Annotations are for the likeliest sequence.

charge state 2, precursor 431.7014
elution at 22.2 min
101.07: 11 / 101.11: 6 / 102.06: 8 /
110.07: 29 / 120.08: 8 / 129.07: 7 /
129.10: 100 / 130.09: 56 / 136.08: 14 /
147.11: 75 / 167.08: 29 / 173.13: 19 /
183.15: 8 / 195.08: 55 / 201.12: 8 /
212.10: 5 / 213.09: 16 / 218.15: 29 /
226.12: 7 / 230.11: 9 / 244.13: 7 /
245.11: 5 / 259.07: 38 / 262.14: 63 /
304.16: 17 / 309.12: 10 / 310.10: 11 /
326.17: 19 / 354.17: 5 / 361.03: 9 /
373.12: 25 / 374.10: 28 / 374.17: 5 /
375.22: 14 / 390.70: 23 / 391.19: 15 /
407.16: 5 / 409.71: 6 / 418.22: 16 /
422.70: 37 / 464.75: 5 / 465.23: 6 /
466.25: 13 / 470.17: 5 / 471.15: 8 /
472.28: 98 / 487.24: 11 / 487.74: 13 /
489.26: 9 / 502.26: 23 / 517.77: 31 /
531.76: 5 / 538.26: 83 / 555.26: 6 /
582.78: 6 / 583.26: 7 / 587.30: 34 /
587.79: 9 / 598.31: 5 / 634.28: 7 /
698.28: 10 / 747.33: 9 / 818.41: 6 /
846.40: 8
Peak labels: 147.11 = y1, 262.14 = y2, 375.22 = y3, 472.28 = y4, 587.30 = y5, 129.10 = y1-H2O, 130.09 = y1-NH3, 244.13 = y2-H2O, 245.11 = y2-NH3, 212.10 = b2-CH4SO, 259.07 = b2-NH3, 373.12 = b3-H2O, 374.10 = b3-NH3, 470.17 = b4-H2O, 471.15 = b4-NH3, 698.28 = b6-H2O, 101.07 = a1, 422.70 = prec-H2O 2+, 213.09 = int DP, 326.17 = int DPL, 101.11 = immonium K
Peptide: QM(ox)DPLDK (99%)
Modifications: oxidation on M2
Chemical formula: C35H59N9O14S
Calculated monoisotopic mass: 861.3902 Da
Precursor mass error: -2.3 ppm
Bonds covered: 5 of 6
Protein match: Disks large-associated protein 1 (DLGAP1, O14490)
Species: Homo sapiens
Measured neutral mass: 861.388 Da

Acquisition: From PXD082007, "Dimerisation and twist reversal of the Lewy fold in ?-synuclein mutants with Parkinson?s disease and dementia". This sample is of Homo sapiens origin. Digestion protease: trypsin. Precursors were fragmented using HCD.